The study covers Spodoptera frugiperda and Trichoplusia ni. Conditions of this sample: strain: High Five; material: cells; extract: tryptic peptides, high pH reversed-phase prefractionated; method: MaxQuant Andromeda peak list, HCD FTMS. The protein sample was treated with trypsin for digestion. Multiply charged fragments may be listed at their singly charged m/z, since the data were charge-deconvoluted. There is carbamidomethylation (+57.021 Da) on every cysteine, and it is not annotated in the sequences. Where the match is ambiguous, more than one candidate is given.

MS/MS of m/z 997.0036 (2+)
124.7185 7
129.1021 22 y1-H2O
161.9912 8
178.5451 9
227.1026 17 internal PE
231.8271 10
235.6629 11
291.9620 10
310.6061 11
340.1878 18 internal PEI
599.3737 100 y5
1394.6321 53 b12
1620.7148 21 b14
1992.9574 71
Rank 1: KTTIDDETEFVDPEILK
Est. probability: 60%
Close rivals: another sequence or form - 40%